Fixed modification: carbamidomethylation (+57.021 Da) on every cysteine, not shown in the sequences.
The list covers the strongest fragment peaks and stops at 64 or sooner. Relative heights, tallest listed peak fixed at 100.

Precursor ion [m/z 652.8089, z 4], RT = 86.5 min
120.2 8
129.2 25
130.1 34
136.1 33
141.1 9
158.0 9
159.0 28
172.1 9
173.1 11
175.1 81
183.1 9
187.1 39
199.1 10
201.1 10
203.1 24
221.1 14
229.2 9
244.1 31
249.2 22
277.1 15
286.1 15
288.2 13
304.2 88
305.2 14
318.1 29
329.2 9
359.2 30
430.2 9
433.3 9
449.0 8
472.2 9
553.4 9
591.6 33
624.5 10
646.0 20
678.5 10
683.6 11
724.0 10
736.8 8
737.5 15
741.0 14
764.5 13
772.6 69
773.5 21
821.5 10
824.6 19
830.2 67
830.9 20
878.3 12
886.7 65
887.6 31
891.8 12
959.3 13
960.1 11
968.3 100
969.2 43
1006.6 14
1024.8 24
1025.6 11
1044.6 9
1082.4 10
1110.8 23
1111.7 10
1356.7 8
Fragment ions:
mz,ion
136.1,imm Y
158.0,y1-NH3
159.0,imm W
175.1,y1
203.1,b2
286.1,y2-H2O
288.2,y4^2
304.2,y2
318.1,b3
591.6,y14^3 or y9^2
646.0,y15^3
683.6,y16^3
736.8,y11^2
741.0,y18^3
764.5,y19^3
772.6,y12^2
830.2,y13^2
886.7,y14^2
968.3,y15^2
1024.8,y16^2
1082.4,y17^2
1110.8,y18^2
Assignment: MADAGDIYLDAYKGWYSIRDER
Reliability: firm, 99%
PTMs: none
Theoretical neutral mass: 2607.2064 Da
Error: +0.0 ppm
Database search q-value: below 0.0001
Protein: Methionine--tRNA ligase (metG, I7FSA8)
Location: 111-132
Taxon: Mycolicibacterium smegmatis
Residues whose order the peaks leave open: M1-A2, Y12-I18, R19-D20

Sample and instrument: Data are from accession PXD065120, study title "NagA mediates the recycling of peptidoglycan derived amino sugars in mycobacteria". The sample comes from Mycolicibacterium smegmatis. Sample details: material: whole cells; medium: Middlebrook 7H9; time: mid-exponential phase (OD600 0.8); genotype: wild type. Proteins were cut into peptides with trypsin. Spectra were acquired on Orbitrap Fusion. Expect fragment mass errors of up to 0.5 m/z.